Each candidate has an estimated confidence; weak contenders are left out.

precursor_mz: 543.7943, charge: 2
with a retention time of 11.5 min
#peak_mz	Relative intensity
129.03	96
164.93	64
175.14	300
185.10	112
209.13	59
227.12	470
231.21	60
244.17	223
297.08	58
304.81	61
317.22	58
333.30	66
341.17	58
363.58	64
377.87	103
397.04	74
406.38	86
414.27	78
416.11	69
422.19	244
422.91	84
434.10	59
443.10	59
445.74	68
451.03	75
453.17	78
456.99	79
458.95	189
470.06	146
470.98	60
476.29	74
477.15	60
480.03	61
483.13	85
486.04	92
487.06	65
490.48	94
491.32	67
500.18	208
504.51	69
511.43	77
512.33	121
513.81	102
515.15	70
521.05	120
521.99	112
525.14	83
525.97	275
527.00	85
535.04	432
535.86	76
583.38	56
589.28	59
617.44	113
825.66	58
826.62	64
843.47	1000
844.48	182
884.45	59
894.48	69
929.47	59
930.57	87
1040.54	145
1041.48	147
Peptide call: SRPYLHGTR
Est. probability: 99%
Theoretical neutral mass: 1085.5730 Da | Bond coverage: 7 of 8 | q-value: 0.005 | Organism: Homo sapiens | Precursor neutral mass: 1085.574 Da | Order not shown by the fragments: S1-R2
Peaks accounted for: y1 (175.14), b2-NH3 (227.12), b2 (244.17), y3 (333.30), b3 (341.17), b6++ (377.87), b7++ (406.38), y7++ (422.19), y4-NH3 (453.17), a4 (476.29), parent-H2O++ (535.04), y5 (583.38), b5 (617.44), y7 (843.47), y7 isotope (844.48), a8 (884.45), b8-H2O (894.48)

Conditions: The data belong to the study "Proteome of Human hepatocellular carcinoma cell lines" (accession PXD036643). The specimen is from Homo sapiens. The sample: run type: fraction series; strain: HCCLM3; material: cultured cells; health: hepatocellular carcinoma; medium: DMEM with 10% fetal bovine serum; extract: whole-cell lysate tryptic peptides, high-pH reversed-phase fractionated; fraction: 4. The protease used was trypsin. Fragmentation was carried out by HCD, with Q Exactive HF as the instrument. Expect fragment mass errors of up to 0.5 m/z.